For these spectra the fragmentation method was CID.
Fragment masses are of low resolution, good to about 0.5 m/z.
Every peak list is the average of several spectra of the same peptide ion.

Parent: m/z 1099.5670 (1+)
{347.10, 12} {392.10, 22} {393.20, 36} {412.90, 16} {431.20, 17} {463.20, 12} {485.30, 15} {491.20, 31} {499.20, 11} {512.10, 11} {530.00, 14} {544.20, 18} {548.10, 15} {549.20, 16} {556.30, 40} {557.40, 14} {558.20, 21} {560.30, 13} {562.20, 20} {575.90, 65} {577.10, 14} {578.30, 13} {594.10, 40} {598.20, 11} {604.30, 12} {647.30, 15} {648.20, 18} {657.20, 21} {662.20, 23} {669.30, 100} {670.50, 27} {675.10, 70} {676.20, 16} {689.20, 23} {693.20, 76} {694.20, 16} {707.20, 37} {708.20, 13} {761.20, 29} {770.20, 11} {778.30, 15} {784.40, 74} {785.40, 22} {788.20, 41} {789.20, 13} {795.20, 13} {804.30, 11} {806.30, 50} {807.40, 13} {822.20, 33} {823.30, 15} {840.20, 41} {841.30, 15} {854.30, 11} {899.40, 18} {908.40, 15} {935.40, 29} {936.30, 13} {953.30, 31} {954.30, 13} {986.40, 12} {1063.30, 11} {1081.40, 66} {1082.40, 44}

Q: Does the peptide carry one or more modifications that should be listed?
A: No, none to report.

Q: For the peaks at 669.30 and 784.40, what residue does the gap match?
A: Difference 115.10, in line with aspartate (D) (residue mass 115.03).

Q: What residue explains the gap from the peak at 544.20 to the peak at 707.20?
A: The residue mass of tyrosine (Y) is 163.06, which matches the gap of 163.00.

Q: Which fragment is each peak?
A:
y3 +VFK	393.20
y4 +Y	556.30
y5 +L	669.30
y6 +D	784.40
y7 +D	899.40
y8 +S	986.40
b5	544.20
b6 +Y	707.20
b7 +V	806.30
b8 +F	953.30
b6-H2O	689.20
b7-H2O	788.20
b8-H2O	935.40
a7	778.30
precursor-H2O	1081.40
y4 iso1	557.40
b6 iso1	708.20
y6 iso1	785.40
b7-H2O iso1	789.20
b7 iso1	807.40
b8-H2O iso1	936.30
b8 iso1	954.30

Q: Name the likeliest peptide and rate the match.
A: ISDDLYVFK, 99%

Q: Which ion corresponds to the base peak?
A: m/z 669.30 is assigned as y5, that is, the last 5 residues (LYVFK), charge 1+.

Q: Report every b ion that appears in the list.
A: b5, b6, b7 and b8.

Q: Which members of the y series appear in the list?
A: y3, y4, y5, y6, y7 and y8.